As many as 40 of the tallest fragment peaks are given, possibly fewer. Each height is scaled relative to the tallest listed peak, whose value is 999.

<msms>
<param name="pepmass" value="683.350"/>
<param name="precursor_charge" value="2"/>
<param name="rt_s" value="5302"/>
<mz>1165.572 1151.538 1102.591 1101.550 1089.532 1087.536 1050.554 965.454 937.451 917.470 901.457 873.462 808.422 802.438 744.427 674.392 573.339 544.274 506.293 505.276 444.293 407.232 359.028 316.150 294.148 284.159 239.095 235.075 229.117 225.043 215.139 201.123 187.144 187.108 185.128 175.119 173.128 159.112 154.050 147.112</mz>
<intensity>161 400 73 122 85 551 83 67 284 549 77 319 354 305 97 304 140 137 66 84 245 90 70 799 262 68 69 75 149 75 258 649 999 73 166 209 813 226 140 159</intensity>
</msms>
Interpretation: SLDIESSQVLM(+15.99)K (prob. 0.99)
Modified residues: oxidation on M11 | Calculated mass: 1364.6857 Da | Explained intensity: 38% | Cleavages seen: 6 of 11 | Species: Bdellovibrio bacteriovorus | Residues the ladder does not order: S1-L2, I4-E5, S6-V9
Peaks accounted for: y1 147.112, a2 173.128, b2 201.123, y2 294.148, b3 316.150, y3 407.232, y7-CH4SO 744.427, y7 808.422, y8-CH4SO 873.462, y9 1050.554, y10 1165.572

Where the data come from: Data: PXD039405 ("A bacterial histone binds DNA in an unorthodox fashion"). Sample details: organism: Bdellovibrio bacteriovorus; material: cells; extract: whole cell extract; method: Q Exactive, HCD, 120 min gradient. Digestion: trypsin. Fragmentation used: HCD.